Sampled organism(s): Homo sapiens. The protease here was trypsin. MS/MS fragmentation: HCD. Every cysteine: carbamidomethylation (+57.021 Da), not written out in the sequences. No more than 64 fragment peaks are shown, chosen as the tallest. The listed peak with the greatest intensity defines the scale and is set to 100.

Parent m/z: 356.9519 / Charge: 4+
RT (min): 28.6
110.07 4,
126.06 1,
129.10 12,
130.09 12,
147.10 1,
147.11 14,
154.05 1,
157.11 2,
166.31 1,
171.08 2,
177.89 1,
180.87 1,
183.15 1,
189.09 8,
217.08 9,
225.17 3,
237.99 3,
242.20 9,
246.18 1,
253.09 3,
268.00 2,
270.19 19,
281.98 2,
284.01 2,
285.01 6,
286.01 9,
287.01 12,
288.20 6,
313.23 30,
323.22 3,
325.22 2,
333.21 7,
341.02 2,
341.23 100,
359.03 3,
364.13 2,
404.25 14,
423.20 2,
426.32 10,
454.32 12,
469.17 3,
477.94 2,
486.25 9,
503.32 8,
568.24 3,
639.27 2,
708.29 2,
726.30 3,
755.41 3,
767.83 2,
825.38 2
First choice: RLAISEDHVASVK
Confidence: secure
Modified residues: none
Backbone bonds with an ion: 9 of 12
From protein: Echinoderm microtubule-associated protein-like 4 (EML4, Q9HC35)
Organism: Homo sapiens
Observed mass: 1423.778 Da
Order not fixed by the main ion series: R1-L2, S5-E6, D7-H8
Ions assigned:
* 110.07 = imm H
* 129.10 = y1-H2O
* 130.09 = y1-NH3
* 147.11 = y1
* 189.09 = int(SE-CO)
* 217.08 = int(SE)
* 242.20 = a2
* 246.18 = y2
* 253.09 = int(DH)
* 270.19 = b2
* 313.23 = a3
* 323.22 = b3-H2O
* 333.21 = y3
* 341.23 = b3
* 404.25 = y4
* 423.20 = int(DHVA)
* 426.32 = a4
* 454.32 = b4
* 469.17 = int(SEDH)
* 486.25 = y9(2+)
* 503.32 = y5
* 755.41 = y7